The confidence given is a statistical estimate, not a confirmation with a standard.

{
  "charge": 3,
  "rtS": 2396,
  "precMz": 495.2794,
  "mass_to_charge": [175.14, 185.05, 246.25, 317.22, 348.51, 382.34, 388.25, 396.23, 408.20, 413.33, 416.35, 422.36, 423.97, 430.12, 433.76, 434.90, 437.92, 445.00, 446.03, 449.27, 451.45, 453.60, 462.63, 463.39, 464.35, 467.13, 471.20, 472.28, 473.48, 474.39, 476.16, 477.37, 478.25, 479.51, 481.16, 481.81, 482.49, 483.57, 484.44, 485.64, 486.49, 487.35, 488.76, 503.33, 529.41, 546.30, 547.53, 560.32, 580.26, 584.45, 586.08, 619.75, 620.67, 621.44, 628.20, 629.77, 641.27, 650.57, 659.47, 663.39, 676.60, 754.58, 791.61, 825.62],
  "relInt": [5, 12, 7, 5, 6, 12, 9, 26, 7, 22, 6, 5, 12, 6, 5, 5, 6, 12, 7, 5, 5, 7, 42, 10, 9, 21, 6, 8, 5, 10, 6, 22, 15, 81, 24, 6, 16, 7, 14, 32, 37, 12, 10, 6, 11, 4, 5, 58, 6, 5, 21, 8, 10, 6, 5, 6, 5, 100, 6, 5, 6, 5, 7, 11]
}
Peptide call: QTGLLIGAAVGDAAAR, probability 99%
Elemental formula: C63H110N20O21 | Mass error: +0.6 ppm | Order taken from the database: Q1-L5, I6-A8
Peak annotations: {"175.14": "y1", "246.25": "y2", "317.22": "y3", "388.25": "y4", "503.33": "y5", "560.32": "y6", "659.47": "y7", "486.49": "y11^2", "754.58": "b8", "825.62": "b9", "413.33": "b9^2", "462.63": "b10^2", "584.45": "b13^2", "619.75": "b14^2", "477.37": "y11-18^2", "382.34": "b4-18", "482.49": "b11-18^2"}

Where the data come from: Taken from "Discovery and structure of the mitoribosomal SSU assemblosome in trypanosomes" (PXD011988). Sample origin: Trypanosoma brucei brucei TREU927. Affinity-purified small subunit assembly intermediate of the Trypanosoma brucei mitochondrial ribosome was analysed by LC-MS/MS to inventory mitoribosomal proteins and maturation factors. The inventory supported a cryo-EM structure. No comparison groups are designed. Experimental condition: strain: TREU927; material: affinity-purified mitoribosomal small subunit assembly intermediate. Protease for the digest: trypsin. Instrument used: LTQ Orbitrap Elite. The fragment scans are low resolution (about ±0.5 m/z).